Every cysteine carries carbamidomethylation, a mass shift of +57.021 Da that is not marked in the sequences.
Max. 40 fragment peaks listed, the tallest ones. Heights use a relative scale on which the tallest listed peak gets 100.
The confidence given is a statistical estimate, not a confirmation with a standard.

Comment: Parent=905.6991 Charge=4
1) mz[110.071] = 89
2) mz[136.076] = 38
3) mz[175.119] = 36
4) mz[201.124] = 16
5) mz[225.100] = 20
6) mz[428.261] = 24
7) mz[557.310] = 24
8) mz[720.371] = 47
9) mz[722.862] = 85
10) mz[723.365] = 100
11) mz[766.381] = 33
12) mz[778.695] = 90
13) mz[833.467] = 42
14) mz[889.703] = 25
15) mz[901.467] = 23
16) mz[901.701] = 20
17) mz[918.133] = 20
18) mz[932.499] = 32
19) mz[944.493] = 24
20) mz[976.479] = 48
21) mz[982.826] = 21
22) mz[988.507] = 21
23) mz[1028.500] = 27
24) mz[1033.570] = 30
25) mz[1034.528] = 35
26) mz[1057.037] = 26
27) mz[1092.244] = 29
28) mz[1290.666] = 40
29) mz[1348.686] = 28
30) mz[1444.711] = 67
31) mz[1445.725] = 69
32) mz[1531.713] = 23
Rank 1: VTM(+15.99)ATHPDGFRLEGPLAAAHSPGPCTVLYEGPVR
Certainty: probable
Formula: C159H247N45O48S2
Theoretical neutral mass: 3618.7712 Da
Matched intensity: 68%
Bond coverage: 12 of 33
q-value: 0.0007
Residues whose order the peaks leave open: V1-T2, M3-H6, P7-A19, P22-G23, P24-C25, T26-V27, G31-V33
Annotated peaks: 110.071 [Imm-H], 136.076 [Imm-Y], 175.119 [y1], 201.124 [b2], 225.100 [int(HS)], 428.261 [y4], 557.310 [y5], 720.371 [y6], 722.862 [y13^2], 723.365 [y13^2 iso1], 766.381 [y14^2], 833.467 [y7], 889.703 [parent-CH4SO^4], 976.479 [b19^2], 988.507 [y28^3], 1033.570 [y9], 1290.666 [y11], 1444.711 [y13], 1445.725 [y13 iso1]

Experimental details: The sample was prepared from Homo sapiens. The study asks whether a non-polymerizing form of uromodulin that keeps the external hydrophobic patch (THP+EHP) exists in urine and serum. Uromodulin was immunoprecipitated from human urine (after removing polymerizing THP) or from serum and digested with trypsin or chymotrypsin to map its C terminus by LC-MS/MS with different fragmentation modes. Experimental condition: material: urine; method: Orbitrap Exploris 480, FAIMS 3 compensation voltages, 180 min gradient. Enzyme used for proteolysis: trypsin. Fragmentation mode: HCD.